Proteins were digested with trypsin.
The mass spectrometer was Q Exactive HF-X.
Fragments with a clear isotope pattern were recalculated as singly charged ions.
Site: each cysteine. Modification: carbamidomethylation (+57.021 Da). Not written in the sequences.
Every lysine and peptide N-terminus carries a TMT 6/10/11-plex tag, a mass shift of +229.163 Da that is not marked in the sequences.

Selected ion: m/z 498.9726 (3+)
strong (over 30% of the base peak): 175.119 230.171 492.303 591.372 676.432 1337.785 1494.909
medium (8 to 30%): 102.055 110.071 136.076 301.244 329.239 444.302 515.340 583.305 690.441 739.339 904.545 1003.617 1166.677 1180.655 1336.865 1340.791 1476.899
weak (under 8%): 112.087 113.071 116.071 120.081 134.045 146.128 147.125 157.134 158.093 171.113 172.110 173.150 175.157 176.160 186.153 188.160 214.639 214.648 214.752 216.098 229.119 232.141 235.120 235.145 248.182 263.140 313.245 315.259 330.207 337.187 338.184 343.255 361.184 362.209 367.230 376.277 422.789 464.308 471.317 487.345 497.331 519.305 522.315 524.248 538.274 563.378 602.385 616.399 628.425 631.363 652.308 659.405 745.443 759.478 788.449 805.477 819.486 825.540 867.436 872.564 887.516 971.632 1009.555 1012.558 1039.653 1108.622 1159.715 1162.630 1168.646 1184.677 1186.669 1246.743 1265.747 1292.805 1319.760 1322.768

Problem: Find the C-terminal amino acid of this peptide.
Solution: Arginine, i.e. R.

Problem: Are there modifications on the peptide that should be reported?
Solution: Modifications to report: none.

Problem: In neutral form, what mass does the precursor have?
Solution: M = (m/z − 1.00728) × 3 = 1493.896 Da.

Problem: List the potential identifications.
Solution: VYVVEGSKR (99%)

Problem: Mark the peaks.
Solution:
102.06	E immonium
112.09	R-NH3 immonium
136.08	Y immonium
158.09	y1-NH3
175.12	y1
230.17	whole tag
301.24	a1
329.24	b1
330.21	y4-NH3(2+)
362.21	int(YVV)
464.31	a2
492.30	b2
563.38	a3
591.37	b3
602.39	y3-NH3
631.36	int(EGSK)
659.41	y4-NH3
676.43	y4
690.44	b4
788.45	y5-NH3
805.48	y5
819.49	b5
887.52	y6-NH3
904.55	y6
1003.62	y7
1166.68	y8
1494.91	parent

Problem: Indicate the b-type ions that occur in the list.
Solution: b1, b2, b3, b4 and b5.

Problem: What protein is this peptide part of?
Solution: CAAX prenyl protease 1 homolog (ZMPSTE24, O75844), residues 252 to 260.

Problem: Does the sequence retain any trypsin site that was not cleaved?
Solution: The peptide has 1, after K8.

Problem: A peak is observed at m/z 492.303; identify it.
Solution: Ion b2 is the peak at m/z 492.303: the first 2 residues (VY), charge 1+.